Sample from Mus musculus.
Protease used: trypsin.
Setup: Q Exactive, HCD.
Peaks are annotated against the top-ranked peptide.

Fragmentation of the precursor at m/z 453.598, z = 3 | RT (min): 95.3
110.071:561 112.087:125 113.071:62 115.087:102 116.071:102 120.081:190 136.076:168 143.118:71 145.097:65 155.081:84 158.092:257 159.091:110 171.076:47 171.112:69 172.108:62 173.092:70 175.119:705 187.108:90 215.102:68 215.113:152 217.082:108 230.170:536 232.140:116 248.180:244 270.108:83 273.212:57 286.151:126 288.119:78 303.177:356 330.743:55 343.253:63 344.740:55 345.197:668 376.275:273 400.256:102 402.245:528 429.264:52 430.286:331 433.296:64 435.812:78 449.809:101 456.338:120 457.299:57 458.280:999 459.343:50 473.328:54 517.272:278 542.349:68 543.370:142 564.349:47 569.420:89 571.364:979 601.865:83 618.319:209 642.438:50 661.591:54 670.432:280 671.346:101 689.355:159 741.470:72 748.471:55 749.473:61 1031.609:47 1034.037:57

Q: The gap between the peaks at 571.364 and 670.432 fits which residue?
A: The two peaks differ by 99.068; this matches valine (V), residue mass 99.068.

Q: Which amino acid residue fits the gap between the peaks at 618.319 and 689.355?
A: Observed difference: 71.036. Matching residue: alanine (A). Residue mass: 71.037.

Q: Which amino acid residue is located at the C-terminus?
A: Arginine, written R.

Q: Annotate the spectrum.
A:
y1 +R 175.119
y2 +G 232.140
y3 +A 303.177
y4 +V 402.245
y5 +D 517.272
y6 +T 618.319
y7 +A 689.355
b1 +(tmt)-D 345.197
b2 +I 458.280
b3 +L 571.364
b4 +V 670.432
b5 +A 741.470
y1-17 158.092
y2-17 215.113
y3-17 286.151
y7-18 671.346
a2 430.286
a3 543.370
a4 642.438
int(VA-28) 143.118
int(AT-28) 145.097
int(AT-18) 155.081
int(VA) 171.112
int(AT) 173.092
int(DV-28) 187.108
int(DV) 215.102
int(TD) 217.082
int(ATD-18) 270.108
int(ATD) 288.119
R-17 immonium 112.087
tag ion 230.170

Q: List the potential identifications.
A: (tmt)-DILVATDVAGR
Certainty: confident, 99%

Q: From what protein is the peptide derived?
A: Probable ATP-dependent RNA helicase DDX23 (Ddx23, D3Z0M9), residues 715 to 725.

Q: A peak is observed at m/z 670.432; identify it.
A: mz=670.432; ion=b4; description=the first 4 residues (DILV), charge 1+